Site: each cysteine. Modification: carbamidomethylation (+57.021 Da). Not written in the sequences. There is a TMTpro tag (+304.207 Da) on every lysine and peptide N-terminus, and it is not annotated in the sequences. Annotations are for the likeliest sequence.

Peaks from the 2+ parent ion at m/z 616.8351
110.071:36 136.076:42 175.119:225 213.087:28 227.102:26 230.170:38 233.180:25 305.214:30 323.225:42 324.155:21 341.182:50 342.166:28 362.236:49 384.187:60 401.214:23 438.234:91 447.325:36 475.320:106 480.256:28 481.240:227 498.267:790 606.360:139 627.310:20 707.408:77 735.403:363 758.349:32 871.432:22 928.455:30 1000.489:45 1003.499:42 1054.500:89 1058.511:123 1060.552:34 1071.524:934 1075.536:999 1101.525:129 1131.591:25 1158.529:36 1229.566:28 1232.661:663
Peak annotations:
175.119  y1
305.214  tag ion
324.155  EPP internal
362.236  b1
384.187  y3-NH3
401.214  y3
447.325  a2
475.320  b2
480.256  y4-H2O
481.240  y4-NH3
498.267  y4
606.360  b3
627.310  y5
707.408  a4
735.403  b4
758.349  y6
871.432  y7
1232.661  parent
Peptide: GIMEPPER
Estimated confidence: secure, 99%
Modified residues: only the fixed ones
Calculated mass: 1231.6555 Da
Share of listed intensity explained: 50%
Bonds covered: 6 of 7
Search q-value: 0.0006

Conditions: The sample was prepared from Rattus norvegicus. Experimental condition: material: hippocampus; time: aged (70 weeks old at start); tmt mix: ethanol gavage and water gavage rats; fraction: 19. Digestion: trypsin. For these measurements the instrument was Q Exactive HF.